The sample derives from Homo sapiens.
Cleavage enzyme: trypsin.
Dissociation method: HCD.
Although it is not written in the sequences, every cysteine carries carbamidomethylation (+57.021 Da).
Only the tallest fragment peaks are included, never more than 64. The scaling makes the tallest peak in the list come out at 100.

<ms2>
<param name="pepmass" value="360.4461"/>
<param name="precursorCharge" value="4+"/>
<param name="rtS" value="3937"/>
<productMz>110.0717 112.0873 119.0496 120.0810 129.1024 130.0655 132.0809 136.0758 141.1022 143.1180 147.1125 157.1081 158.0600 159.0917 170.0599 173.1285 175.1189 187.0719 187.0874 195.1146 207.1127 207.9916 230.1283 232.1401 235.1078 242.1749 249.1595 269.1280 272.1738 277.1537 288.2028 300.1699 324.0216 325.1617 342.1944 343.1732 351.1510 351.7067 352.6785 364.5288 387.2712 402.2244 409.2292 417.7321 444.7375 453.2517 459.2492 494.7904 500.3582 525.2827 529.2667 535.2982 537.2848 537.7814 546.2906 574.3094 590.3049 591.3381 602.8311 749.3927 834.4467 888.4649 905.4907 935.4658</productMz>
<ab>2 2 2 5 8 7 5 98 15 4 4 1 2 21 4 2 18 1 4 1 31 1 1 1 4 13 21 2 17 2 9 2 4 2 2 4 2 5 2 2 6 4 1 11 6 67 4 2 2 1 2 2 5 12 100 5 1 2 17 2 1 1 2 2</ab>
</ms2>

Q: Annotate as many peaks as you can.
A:
112.0873	Imm-R-NH3
136.0758	Imm-Y
157.1081	y1-H2O
159.0917	Imm-W
175.1189	y1
187.0719	int AD
207.1127	a2
235.1078	b2
249.1595	int YL-CO
272.1738	y2
277.1537	int YL
300.1699	int LW
351.7067	y5-NH3²⁺
364.5288	y8³⁺
402.2244	y9³⁺
417.7321	y6²⁺
444.7375	y7-NH3²⁺
453.2517	y7²⁺
537.2848	y8-H2O²⁺
537.7814	y8-NH3²⁺
546.2906	y8²⁺
574.3094	y4-NH3
591.3381	y4
602.8311	y9²⁺
888.4649	y7-NH3
905.4907	y7

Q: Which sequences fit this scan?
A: AYLWADKYRPR
Conf.: confident, 99%
Runners-up: none in contention

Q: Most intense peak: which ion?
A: Ion: y8²⁺. m/z: 546.2906. Corresponds to the last 8 residues (WADKYRPR), charge 2+.

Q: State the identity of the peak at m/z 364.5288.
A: The peak at m/z 364.5288 belongs to y8³⁺, i.e. the last 8 residues (WADKYRPR), charge 3+.

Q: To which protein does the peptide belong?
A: Splicing factor Cactin (CACTIN, Q8WUQ7), residues 631 to 641.

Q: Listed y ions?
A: y1, y2, y4, y6, y7, y8 and y9.